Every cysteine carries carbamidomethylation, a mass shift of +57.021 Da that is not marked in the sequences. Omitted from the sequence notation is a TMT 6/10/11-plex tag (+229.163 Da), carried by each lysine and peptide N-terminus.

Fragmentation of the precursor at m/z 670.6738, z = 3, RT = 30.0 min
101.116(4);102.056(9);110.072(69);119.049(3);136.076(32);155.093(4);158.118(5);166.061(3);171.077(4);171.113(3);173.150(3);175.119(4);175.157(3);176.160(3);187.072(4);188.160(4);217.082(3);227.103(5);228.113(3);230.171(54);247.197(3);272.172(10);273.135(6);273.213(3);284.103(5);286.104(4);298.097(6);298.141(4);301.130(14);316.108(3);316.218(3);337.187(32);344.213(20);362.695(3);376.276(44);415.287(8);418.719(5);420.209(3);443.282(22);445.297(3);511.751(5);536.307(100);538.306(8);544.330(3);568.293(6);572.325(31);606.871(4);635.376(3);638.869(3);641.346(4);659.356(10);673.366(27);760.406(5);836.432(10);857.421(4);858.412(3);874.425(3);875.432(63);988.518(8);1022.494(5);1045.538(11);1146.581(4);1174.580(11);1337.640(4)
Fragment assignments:
  376.276 y1 +K
  536.307 y2 +C
  673.366 y3 +H
  337.187 y3²⁺
  836.432 y4 +Y
  418.719 y4²⁺
  1022.494 y6 +GE
  511.751 y6²⁺
  568.293 y7²⁺ +I
  344.213 b1 +N
  443.282 b2 +V
  572.325 b3 +E
  659.356 b4 +S
  760.406 b5 +T
  875.432 b6 +D
  988.518 b7 +I
  1045.538 b8 +G
  1174.580 b9 +E
  1337.640 b10 +Y
  641.346 b4-H2O
  857.421 b6-H2O
  858.412 b6-NH3
  316.218 a1
  415.287 a2
  544.330 a3
  1146.581 a9
  171.113 internal IG
  187.072 internal GE
  217.082 internal ES
  273.135 internal YH-CO
  298.097 internal HC
  301.130 internal YH
  102.056 immonium E
  110.072 immonium H
  136.076 immonium Y
  230.171 whole tag
Top hit: NVESTDIGEYHCK 99%
Chemical formula: C80[13C]8H138N20[15N]2O29S; Monoisotopic mass: 2008.9930 Da; Mass error: +3.3 ppm; Matched intensity: 85%; Bonds covered: 12 of 12; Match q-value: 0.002; Protein match: Titin (Ttn, A2ASS6); Location: 6466-6478; Taxon: Mus musculus; Observed mass: 2009.000 Da; Order not shown by the fragments: none

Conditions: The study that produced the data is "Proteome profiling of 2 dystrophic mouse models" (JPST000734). Biological source: Mus musculus. Recorded for this sample: strain: C57BL/6 background; material: tibialis anterior muscle; health: mixed: healthy and Duchenne muscular dystrophy models; time: 16 weeks of age; multiplexed genotypes: wild type, mdx, mdx52 (3 mice each); fraction: IEF fraction 57. Enzyme: trypsin. The instrument was Q Exactive, and the fragmentation method was HCD.